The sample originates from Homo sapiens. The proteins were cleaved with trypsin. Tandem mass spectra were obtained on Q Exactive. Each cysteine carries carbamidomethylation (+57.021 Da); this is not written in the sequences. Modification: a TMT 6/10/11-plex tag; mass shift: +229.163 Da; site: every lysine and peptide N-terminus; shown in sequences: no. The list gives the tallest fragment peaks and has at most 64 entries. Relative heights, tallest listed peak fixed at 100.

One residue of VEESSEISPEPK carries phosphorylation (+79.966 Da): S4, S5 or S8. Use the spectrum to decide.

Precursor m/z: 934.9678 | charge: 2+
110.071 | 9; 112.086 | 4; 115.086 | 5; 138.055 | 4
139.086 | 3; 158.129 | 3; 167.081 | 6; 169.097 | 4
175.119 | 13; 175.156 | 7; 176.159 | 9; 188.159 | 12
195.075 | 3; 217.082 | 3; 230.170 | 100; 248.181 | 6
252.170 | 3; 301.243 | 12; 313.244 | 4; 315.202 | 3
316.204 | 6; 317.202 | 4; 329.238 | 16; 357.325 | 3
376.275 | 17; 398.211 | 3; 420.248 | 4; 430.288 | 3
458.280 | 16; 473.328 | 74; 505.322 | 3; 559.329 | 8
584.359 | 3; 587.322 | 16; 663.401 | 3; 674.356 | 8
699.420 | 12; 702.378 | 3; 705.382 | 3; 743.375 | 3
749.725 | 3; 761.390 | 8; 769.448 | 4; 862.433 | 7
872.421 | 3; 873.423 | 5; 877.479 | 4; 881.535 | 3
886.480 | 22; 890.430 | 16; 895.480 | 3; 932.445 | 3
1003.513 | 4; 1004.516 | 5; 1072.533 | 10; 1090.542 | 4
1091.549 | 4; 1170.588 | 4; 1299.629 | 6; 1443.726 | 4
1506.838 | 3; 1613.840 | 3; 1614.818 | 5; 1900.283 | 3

With the modification at S8, the peptide reads VEESSEIS(ph)PEPK. The ions b5 at 761.390, b6 at 890.430 and b7 at 1003.513 fit S8 and not S5. S8, not S4, is consistent with b4 at 674.356, b5 at 761.390 and b6 at 890.430.

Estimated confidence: secure
Labelled peaks: 376.275 y1 +K | 473.328 y2 +P | 699.420 y4 +PE | 329.238 b1 +V | 458.280 b2 +E | 587.322 b3 +E | 674.356 b4 +S | 761.390 b5 +S | 890.430 b6 +E | 1003.513 b7 +I | 584.359 y3-H2O | 881.535 y6-H3PO4 | 1090.542 y7-H2O | 743.375 b5-H2O | 872.421 b6-H2O | 1072.533 b8-H3PO4 | 301.243 a1 | 430.288 a2 | 559.329 a3 | 862.433 a6 | 217.082 int ES | 230.170 whole tag | 1004.516 b7 13C | 1091.549 y7-H2O 13C